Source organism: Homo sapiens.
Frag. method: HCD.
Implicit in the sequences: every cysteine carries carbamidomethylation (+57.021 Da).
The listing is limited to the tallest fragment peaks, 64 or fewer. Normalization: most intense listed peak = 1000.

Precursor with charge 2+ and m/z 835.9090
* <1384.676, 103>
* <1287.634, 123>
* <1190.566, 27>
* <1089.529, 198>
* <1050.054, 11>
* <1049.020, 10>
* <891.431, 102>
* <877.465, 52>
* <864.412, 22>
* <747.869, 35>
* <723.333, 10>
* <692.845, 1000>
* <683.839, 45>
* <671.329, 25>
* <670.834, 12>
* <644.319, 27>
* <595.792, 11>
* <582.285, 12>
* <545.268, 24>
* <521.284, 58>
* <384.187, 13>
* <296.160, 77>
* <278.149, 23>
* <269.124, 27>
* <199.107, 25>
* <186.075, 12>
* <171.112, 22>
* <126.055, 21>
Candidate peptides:
1. ASQPPTPTPASDAFQR, 0.90
PTMs: none
Elemental formula: C72H111N21O25
Mass error: -1.5 ppm
Bond coverage: 7 of 15
Protein: Oncostatin-M (OSM, P13725)
Taxon: Homo sapiens
Precursor neutral mass: 1669.803 Da
Order taken from the database: A1-Q3, P7-T8, P9-A10, S11-D12, A13-R16
Ions assigned: 171.112: int PT-CO, 199.107: int PT, 269.124: b3-H2O, 278.149: int PPT-H2O, 296.160: int PPT, 384.187: b4, 521.284: y4, 545.268: y10²⁺, 582.285: b6, 595.792: y11²⁺, 644.319: y12²⁺, 683.839: y13-H2O²⁺, 692.845: y13²⁺, 723.333: y6, 747.869: y14-H2O²⁺, 891.431: y8, 1089.529: y10, 1190.566: y11, 1287.634: y12, 1384.676: y13